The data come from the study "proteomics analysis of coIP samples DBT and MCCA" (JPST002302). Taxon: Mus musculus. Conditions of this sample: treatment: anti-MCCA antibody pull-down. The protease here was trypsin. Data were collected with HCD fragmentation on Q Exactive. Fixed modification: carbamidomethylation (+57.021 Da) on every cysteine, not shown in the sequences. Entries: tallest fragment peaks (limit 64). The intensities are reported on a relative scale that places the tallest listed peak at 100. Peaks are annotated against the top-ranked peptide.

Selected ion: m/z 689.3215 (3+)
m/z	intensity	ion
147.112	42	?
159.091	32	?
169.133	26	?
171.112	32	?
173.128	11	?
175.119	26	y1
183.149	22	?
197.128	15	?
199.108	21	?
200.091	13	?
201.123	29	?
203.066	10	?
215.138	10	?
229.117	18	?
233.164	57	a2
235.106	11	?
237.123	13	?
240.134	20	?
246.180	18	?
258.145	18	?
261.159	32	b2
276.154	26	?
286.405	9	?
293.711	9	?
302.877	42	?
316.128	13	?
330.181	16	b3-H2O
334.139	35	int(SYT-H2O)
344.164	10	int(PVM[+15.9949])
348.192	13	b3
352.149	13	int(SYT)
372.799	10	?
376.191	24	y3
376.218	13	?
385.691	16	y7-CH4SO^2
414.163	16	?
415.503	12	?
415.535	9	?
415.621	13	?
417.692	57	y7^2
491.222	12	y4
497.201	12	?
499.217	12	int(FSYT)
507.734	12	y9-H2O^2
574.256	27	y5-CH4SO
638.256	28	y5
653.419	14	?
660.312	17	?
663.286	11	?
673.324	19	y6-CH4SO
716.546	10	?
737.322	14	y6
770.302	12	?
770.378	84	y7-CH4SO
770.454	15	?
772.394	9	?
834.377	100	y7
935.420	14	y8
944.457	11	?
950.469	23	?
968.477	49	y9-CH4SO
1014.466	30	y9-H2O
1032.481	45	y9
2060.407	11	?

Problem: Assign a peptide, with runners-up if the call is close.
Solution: LFSYTYSTAPTPVM[+15.9949]DNSR, probability 0.99

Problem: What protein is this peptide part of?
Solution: [Pyruvate dehydrogenase (acetyl-transferring)] kinase isozyme 4, mitochondrial (Pdk4, O70571), residues 306 to 323.